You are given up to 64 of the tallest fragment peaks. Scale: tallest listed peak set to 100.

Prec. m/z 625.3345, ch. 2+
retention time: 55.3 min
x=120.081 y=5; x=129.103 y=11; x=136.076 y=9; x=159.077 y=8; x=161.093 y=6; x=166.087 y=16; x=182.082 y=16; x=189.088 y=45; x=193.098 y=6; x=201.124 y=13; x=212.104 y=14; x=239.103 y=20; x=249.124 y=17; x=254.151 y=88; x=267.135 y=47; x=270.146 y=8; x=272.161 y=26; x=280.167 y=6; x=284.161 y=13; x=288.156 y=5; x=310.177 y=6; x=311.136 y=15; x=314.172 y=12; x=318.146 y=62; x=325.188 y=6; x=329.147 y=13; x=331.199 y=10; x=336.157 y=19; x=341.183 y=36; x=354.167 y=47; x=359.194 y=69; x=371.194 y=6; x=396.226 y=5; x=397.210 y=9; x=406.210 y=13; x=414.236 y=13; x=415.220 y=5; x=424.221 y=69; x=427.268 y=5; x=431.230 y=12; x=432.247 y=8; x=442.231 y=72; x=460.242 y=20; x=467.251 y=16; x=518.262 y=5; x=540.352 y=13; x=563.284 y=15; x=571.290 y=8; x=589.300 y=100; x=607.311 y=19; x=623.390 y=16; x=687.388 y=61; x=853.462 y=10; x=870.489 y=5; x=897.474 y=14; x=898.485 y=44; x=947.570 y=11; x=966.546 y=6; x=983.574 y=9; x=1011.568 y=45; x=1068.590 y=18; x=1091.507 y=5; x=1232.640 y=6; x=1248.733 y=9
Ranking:
- KGQILM(+15.99)PNIGY 99%
Mods: oxidation on M6; Intensity explained: 21%; Backbone bonds with an ion: 6 of 10; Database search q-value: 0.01; Source protein: Large ribosomal subunit protein eL32 (RPL32, P62910); Taxon: Homo sapiens
Peak annotations: 687.39 is b6+, 1011.57 is b9+, 898.49 is b8+, 239.10 is y2+, 1068.59 is b10+, 623.39 is b6-CH4SO+, 182.08 is y1+, 563.28 is y5+, 540.35 is b5+, 947.57 is b9-CH4SO+, 136.08 is immonium Y, 983.57 is a9+, 427.27 is b4+, 870.49 is a8+

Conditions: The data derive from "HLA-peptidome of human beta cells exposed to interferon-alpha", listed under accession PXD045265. Sample from Homo sapiens. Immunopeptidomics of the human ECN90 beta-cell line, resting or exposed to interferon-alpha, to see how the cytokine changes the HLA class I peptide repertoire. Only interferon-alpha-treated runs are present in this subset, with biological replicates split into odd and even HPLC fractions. Sample conditions: strain: ECN90 beta-cell line; material: pancreatic beta cells; treatment: interferon-alpha; fraction: odd HPLC fractions pool. The peptides were not produced by a protease digestion step. Data were collected on Q Exactive HF.